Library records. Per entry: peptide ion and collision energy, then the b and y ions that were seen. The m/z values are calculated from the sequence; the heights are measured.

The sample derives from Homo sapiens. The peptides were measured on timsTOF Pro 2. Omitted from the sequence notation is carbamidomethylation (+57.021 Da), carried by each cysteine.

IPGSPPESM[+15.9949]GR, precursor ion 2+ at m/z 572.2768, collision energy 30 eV
355.198; 0.684 = b4
466.208; 0.328 = y4
595.250; 0.362 = y5
692.303; 1.000 = y6
789.356; 0.764 = y7
876.388; 0.385 = y8
933.409; 0.345 = y9
1030.462; 0.408 = y10

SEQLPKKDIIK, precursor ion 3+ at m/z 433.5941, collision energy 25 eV
217.082; 0.190 = b2
260.197; 0.144 = y2
345.140; 0.144 = b3
373.281; 0.181 = y3
421.279; 0.415 = y7²⁺
458.225; 0.095 = b4
463.751; 0.264 = b8²⁺
477.821; 0.474 = y8²⁺
488.308; 0.167 = y4
520.293; 0.187 = b9²⁺
541.850; 1.000 = y9²⁺
606.372; 0.280 = y10²⁺
616.403; 0.097 = y5
744.498; 0.167 = y6
841.551; 0.469 = y7
954.635; 0.045 = y8
1039.578; 0.086 = b9

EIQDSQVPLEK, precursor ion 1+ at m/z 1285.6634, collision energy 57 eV
276.155; 0.141 = y2
371.193; 0.151 = b3
486.219; 0.303 = b4
486.292; 1.000 = y4
573.251; 0.368 = b5
585.361; 0.368 = y5
701.310; 0.070 = b6
713.419; 0.205 = y6
800.378; 0.470 = b7
800.451; 0.648 = y7
915.478; 0.422 = y8
1139.558; 0.254 = b10
1156.621; 0.114 = y10

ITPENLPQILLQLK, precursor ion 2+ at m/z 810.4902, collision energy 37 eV
215.139; 0.078 = b2
260.197; 0.075 = y2
312.192; 0.040 = b3
388.255; 0.146 = y3
441.234; 0.070 = b4
501.340; 0.164 = y4
555.277; 0.112 = b5
614.424; 0.259 = y5
668.361; 0.308 = b6
727.508; 0.065 = y6
765.414; 0.036 = b7
855.566; 0.060 = y7
893.473; 0.027 = b8
952.619; 1.000 = y8
1006.557; 0.089 = b9
1065.703; 0.086 = y9
1119.641; 0.045 = b10
1179.746; 0.116 = y10
1232.725; 0.046 = b11
1308.789; 0.048 = y11
1360.783; 0.040 = b12
1405.841; 0.104 = y12
1473.868; 0.020 = b13

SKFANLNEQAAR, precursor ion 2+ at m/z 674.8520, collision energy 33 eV
216.134; 0.703 = b2
246.156; 0.604 = y2
317.193; 0.388 = y3
363.203; 0.231 = b3
434.240; 0.397 = b4
445.252; 0.298 = y4
548.283; 0.488 = b5
574.294; 0.719 = y5
661.367; 0.521 = b6
688.337; 1.000 = y6
775.410; 0.421 = b7
801.421; 0.364 = y7
904.452; 0.174 = b8
915.464; 0.901 = y8
986.501; 0.512 = y9
1032.511; 0.207 = b9
1133.570; 0.421 = y10

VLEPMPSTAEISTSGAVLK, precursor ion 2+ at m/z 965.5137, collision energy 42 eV
213.160; 0.292 = b2
260.197; 0.163 = y2
342.202; 0.784 = b3
359.265; 0.140 = y3
430.302; 0.037 = y4
439.255; 0.256 = b4
487.324; 0.402 = y5
570.296; 1.000 = b5
574.356; 0.389 = y6
667.348; 0.169 = b6
675.404; 0.183 = y7
754.380; 0.080 = b7
762.436; 0.415 = y8
855.428; 0.369 = b8
875.520; 0.329 = y9
926.465; 0.126 = b9
1004.562; 0.372 = y10
1055.508; 0.183 = b10
1075.599; 0.229 = y11
1168.592; 0.080 = b11
1176.647; 0.076 = y12
1263.679; 0.037 = y13
1360.732; 0.345 = y14
1443.704; 0.123 = b14
1491.772; 0.037 = y15
1571.762; 0.037 = b16
1588.825; 0.249 = y16

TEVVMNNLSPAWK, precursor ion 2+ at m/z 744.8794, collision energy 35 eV
231.098; 0.308 = b2
330.166; 1.000 = b3
333.192; 0.255 = y2
404.229; 0.163 = y3
429.234; 0.711 = b4
501.282; 0.754 = y4
560.275; 0.391 = b5
588.314; 0.403 = y5
674.318; 0.040 = b6
701.398; 0.182 = y6
788.361; 0.191 = b7
815.441; 0.268 = y7
901.445; 0.182 = b8
929.484; 0.579 = y8
988.477; 0.188 = b9
1060.524; 0.800 = y9
1085.530; 0.080 = b10
1156.567; 0.160 = b11
1159.593; 0.338 = y10
1258.661; 0.191 = y11
1342.646; 0.151 = b12

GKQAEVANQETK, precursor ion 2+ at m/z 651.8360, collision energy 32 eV
314.182; 0.311 = b3
385.219; 0.311 = b4
505.262; 0.091 = y4
514.262; 0.477 = b5
613.330; 0.455 = b6
619.305; 0.273 = y5
684.367; 0.833 = b7
690.342; 0.424 = y6
789.410; 0.326 = y7
798.410; 0.220 = b8
918.453; 0.515 = y8
926.469; 0.508 = b9
989.490; 1.000 = y9
1055.512; 0.333 = b10
1117.548; 0.280 = y10
1156.559; 0.189 = b11

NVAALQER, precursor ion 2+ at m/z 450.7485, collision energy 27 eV
432.220; 0.130 = y3
545.304; 0.535 = y4
616.341; 1.000 = y5
687.378; 0.617 = y6
786.447; 0.265 = y7

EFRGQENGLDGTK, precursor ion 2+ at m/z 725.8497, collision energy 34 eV
305.182; 1.000 = y3
420.209; 0.420 = y4
433.219; 0.580 = b3
704.357; 0.480 = y7
861.385; 1.000 = b7
918.406; 0.840 = b8
1031.490; 1.000 = b9
1146.517; 0.680 = b10
1203.539; 0.580 = b11
1304.587; 0.920 = b12

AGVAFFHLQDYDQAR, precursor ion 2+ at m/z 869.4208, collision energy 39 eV
246.156; 0.500 = y2
299.171; 0.092 = b4
446.240; 0.233 = b5
489.242; 0.383 = y4
593.308; 0.500 = b6
652.305; 0.367 = y5
730.367; 0.233 = b7
767.332; 0.342 = y6
843.451; 1.000 = b8
895.390; 0.467 = y7
971.510; 0.233 = b9
1008.474; 0.358 = y8
1086.537; 0.217 = b10
1145.533; 0.375 = y9
1292.602; 0.183 = y10
1364.627; 0.475 = b12
1439.670; 0.417 = y11